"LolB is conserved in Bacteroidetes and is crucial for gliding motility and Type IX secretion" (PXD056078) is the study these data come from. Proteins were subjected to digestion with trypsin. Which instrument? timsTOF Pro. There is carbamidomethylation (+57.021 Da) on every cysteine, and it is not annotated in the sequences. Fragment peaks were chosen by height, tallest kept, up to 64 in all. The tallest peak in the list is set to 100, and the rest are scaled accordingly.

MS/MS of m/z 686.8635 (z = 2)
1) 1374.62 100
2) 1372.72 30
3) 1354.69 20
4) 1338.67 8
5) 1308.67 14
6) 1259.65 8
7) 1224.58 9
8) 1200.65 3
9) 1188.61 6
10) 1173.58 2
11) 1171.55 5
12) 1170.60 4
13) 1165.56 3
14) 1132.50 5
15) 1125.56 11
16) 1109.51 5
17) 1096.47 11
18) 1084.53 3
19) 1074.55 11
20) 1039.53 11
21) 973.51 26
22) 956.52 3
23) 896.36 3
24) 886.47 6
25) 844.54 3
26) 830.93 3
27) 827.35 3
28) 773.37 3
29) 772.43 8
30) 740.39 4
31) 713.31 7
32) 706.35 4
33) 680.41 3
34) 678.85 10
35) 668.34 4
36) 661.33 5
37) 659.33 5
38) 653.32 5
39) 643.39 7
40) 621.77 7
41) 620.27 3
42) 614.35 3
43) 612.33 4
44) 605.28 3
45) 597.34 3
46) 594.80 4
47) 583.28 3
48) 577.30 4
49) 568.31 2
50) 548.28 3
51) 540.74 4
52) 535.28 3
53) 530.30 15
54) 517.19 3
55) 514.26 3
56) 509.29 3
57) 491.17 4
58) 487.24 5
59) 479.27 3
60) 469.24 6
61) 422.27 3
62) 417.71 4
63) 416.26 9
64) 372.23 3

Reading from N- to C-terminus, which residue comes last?
That is arginine (R).

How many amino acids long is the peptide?
Length: 12 residues.

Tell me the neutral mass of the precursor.
Mass (neutral) 1371.712 Da, computed as (m/z − 1.00728) × 2.

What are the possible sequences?
LANTSNELNQIR
Confidence: 99%

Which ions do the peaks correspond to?
416.26 -> y3; 469.24 -> b5-H2O; 530.30 -> y4; 583.28 -> b6-H2O; 594.80 -> y10++; 643.39 -> y5; 713.31 -> b7-NH3; 772.43 -> y6; 886.47 -> y7; 973.51 -> y8; 1074.55 -> y9; 1170.60 -> y10-H2O; 1171.55 -> y10-NH3; 1188.61 -> y10; 1259.65 -> y11; 1372.72 -> p